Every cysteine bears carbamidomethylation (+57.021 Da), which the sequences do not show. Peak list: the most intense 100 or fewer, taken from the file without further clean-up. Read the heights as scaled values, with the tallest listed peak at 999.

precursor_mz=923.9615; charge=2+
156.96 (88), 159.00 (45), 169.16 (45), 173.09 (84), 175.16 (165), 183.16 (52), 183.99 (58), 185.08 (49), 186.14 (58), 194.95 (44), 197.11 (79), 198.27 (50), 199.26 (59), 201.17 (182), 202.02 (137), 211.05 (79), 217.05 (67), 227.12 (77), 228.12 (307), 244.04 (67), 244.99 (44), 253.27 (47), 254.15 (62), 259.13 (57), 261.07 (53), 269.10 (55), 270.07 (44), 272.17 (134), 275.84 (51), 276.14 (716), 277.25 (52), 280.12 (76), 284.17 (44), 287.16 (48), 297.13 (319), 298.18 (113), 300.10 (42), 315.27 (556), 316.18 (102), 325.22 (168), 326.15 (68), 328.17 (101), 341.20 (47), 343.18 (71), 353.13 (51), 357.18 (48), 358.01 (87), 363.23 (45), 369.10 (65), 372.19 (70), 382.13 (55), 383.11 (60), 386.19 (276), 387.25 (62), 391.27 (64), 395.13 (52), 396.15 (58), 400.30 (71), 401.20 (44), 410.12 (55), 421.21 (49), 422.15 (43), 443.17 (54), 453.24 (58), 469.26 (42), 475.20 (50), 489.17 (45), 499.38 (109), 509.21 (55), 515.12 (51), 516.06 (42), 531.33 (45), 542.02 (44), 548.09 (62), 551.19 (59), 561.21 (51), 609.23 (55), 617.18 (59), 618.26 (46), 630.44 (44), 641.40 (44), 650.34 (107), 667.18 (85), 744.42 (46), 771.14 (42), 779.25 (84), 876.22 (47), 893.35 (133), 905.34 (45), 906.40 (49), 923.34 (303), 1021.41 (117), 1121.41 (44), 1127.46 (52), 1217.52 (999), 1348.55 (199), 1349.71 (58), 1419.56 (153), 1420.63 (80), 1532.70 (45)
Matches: {"INSLAMPVKNEVCDTR": "99%"}
Mods: only the fixed ones; Formula: C76H131N23O26S2; Calculated monoisotopic mass: 1845.9077 Da; Precursor mass error: +0.4 ppm; Intensity explained: 48%; Cleavages seen: 13 of 15
Peak annotations:
* 156.96 = y1-H2O
* 175.16 = y1
* 211.05 = b2-NH3
* 228.12 = b2
* 259.13 = y2-NH3
* 276.14 = y2
* 287.16 = a3
* 297.13 = b3-H2O
* 315.27 = b3
* 391.27 = y3
* 400.30 = a4
* 410.12 = b4-H2O
* 499.38 = b5
* 551.19 = y4
* 630.44 = b6
* 650.34 = y5
* 779.25 = y6
* 893.35 = y7
* 1021.41 = y8
* 1217.52 = y10
* 1348.55 = y11
* 1349.71 = y11 13C
* 1419.56 = y12
* 1420.63 = y12 13C
* 1532.70 = y13

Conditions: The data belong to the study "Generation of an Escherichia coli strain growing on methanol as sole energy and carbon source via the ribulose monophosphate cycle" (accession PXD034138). Origin (species): Escherichia coli. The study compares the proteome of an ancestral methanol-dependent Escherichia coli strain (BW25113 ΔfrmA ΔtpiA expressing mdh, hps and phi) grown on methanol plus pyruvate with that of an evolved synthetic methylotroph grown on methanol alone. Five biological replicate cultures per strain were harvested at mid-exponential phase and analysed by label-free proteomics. Sample conditions: material: cells. Proteolysis was carried out with trypsin. What were the spectra measured on? Orbitrap Fusion Lumos. Fragment masses are of low resolution, good to about 0.5 m/z.